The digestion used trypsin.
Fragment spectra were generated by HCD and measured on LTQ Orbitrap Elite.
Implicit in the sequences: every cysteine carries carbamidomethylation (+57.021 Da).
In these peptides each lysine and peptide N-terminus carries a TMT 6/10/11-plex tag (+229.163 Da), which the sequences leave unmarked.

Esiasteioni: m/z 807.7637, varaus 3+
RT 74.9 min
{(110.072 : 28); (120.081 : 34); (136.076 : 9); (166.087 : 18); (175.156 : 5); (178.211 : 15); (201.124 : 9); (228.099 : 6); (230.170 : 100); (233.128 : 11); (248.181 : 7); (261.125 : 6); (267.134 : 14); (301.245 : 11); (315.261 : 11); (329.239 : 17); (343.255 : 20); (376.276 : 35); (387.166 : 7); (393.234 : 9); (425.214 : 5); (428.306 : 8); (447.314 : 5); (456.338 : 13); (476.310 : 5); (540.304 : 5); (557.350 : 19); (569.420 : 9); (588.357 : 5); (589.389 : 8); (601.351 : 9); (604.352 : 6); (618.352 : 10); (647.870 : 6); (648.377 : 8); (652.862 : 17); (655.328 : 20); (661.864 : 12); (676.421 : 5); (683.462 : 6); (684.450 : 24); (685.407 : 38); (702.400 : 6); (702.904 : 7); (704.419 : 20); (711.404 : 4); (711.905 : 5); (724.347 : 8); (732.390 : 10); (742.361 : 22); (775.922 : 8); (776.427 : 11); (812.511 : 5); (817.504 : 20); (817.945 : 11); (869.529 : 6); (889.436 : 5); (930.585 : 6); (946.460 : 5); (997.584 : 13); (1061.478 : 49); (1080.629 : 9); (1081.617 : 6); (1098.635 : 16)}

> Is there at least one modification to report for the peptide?
Negative.

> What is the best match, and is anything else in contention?
ILLDQGQTHSVETPYGSVTF, probability 90%

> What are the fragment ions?
166.087 -> y1 | 267.134 -> y2 | 343.255 -> b1 | 456.338 -> b2 | 569.420 -> b3 | 684.450 -> b4 | 812.511 -> b5 | 869.529 -> b6 | 997.584 -> b7 | 1098.635 -> b8 | 618.352 -> b9++ | 661.864 -> b10++ | 711.404 -> b11++ | 775.922 -> b12++ | 1080.629 -> b8-H2O | 1081.617 -> b8-NH3 | 652.862 -> b10-H2O++ | 702.400 -> b11-H2O++ | 315.261 -> a1 | 425.214 -> internal THSV | 110.072 -> Imm-H | 120.081 -> Imm-F | 136.076 -> Imm-Y | 230.170 -> intact tag | 702.904 -> b11-H2O++ M+1 | 711.905 -> b11++ M+1 | 776.427 -> b12++ M+1

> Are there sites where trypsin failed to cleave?
Missed sites: 0.

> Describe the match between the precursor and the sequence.
The calculated m/z is 807.7548, so the error is +11.0 ppm.

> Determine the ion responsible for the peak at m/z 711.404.
Ion: b11++. m/z: 711.404. Corresponds to the first 11 residues (ILLDQGQTHSV), charge 2+.

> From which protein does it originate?
Protein NDRG2 (Ndrg2, Q9QYG0), residues 33 to 52 (not unique: other genes encoding it, 1).